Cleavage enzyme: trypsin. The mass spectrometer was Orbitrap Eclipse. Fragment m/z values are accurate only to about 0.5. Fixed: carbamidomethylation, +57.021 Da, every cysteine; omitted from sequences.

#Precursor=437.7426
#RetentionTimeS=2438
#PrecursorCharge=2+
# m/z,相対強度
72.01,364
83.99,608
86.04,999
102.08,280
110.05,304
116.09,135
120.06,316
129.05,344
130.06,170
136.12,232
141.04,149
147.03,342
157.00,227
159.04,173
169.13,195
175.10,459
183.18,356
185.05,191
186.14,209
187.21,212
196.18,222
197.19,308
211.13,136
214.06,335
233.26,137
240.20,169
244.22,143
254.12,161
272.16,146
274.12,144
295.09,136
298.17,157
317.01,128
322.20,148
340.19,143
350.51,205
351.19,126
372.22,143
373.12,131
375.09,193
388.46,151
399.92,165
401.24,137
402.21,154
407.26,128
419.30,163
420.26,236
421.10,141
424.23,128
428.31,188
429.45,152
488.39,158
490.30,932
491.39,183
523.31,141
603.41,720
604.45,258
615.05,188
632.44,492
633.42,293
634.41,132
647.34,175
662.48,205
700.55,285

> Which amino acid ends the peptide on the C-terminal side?
Arginine, symbol R.

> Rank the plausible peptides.
  SSPLAFPR, 0.98

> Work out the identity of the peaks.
{"imm. L/I": 86.04, "imm. F": 120.06, "a2+": 147.03, "y1+ or b2+": 175.10, "a3+": 244.22, "b3-H2O+ or y2-H2O+": 254.12, "b3+ or y2+": 272.16, "y3-H2O+": 401.24, "y3-NH3+": 402.21, "y3+": 419.30, "y4+": 490.30, "y4+ iso1": 491.39, "y5+": 603.41, "y5+ iso1": 604.45, "y6+ or b7+": 700.55}